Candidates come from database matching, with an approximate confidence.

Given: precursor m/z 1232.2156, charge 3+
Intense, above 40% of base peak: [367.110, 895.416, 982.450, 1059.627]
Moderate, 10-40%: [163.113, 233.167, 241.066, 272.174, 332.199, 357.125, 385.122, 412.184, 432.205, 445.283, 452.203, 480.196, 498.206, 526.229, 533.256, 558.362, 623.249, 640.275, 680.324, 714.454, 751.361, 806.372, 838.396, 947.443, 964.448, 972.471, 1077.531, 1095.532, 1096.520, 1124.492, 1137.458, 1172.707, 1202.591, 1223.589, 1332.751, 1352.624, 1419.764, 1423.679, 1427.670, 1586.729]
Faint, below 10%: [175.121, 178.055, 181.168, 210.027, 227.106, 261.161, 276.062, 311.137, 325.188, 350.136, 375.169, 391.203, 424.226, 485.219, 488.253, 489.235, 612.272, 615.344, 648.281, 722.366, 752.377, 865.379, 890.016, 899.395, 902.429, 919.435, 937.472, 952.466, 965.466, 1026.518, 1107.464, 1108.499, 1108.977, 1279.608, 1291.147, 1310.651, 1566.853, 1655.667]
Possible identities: {"C[Pyro-carbamidomethyl]PGSLPEGQNNPQVC[Carbamidomethyl]PYNLYAEQLSGSAFTC[Carbamidomethyl]PR": "70%"}
Measured neutral mass: 3693.625 Da
Marked peaks: 175.121 y1+; 272.174 y2+; 432.205 y3+; 533.256 y4+; 680.324 y5+; 751.361 y6+; 838.396 y7+; 895.416 y8+; 982.450 y9+; 1095.532 y10+; 1223.589 y11+; 1352.624 y12+; 1423.679 y13+; 1586.729 y14+; 1279.608 y22++; 241.066 b2+; 385.122 b4+; 498.206 b5+; 964.448 y9-H2O+; 1077.531 y10-H2O+; 1108.499 y19-H2O++; 367.110 b4-H2O+; 480.196 b5-H2O+; 357.125 a4+; 227.106 internal PE; 325.188 internal PQV; 375.169 internal PYN; 391.203 internal YNL; 412.184 internal PEGQ; 485.219 internal PQVC[Carbamidomethyl]; 488.253 internal PYNL; 526.229 internal PEGQN; 640.275 internal PEGQNN

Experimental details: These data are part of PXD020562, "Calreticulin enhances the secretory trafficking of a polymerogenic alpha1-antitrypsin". The sample originates from Homo sapiens. The sample: strain: Huh7.5; material: hepatoma cells; treatment: transfected with eYFP-ATZ; extract: GFP-Trap pull-down of eYFP-ATZ. The proteins were cleaved with trypsin. How were the ions fragmented? By HCD.